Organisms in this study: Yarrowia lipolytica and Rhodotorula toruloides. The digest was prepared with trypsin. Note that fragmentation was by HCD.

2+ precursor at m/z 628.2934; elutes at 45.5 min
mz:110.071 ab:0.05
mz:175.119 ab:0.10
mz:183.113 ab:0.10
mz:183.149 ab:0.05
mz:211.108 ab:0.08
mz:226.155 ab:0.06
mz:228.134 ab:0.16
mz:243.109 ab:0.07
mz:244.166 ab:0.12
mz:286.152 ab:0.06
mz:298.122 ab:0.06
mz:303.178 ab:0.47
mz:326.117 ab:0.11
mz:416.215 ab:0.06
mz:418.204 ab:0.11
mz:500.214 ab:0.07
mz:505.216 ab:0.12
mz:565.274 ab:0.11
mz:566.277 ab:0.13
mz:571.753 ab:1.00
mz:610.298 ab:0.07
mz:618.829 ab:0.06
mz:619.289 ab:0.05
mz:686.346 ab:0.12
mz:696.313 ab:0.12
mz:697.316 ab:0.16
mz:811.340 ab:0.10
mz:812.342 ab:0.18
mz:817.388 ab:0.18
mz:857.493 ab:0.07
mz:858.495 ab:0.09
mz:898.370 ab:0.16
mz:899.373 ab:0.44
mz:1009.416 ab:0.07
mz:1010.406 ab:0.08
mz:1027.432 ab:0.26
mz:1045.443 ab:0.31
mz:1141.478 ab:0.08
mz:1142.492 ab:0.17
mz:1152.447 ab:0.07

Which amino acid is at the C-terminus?
Lysine, K.

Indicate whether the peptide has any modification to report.
Yes (N-ethylmaleimide on C3).

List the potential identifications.
IPC[Nethylmaleimide]MANEQPK 99%

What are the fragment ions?
183.149 a2
226.155 y2-H2O
244.166 y2
571.753 y9^2
619.289 prec-H2O^2
686.346 y6
817.388 y7
1027.432 y8-H2O
1045.443 y8
1142.492 y9

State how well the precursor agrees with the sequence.
The calculated value is m/z 628.2941, and the resulting error is -1.1 ppm.

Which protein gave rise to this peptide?
Phosphoenolpyruvate carboxykinase (ATP) (AAT19DRAFT_10841, A0A2S9ZY59, Rhodotorula toruloides), residues 465 to 474; it is shared, with other genes numbering 3.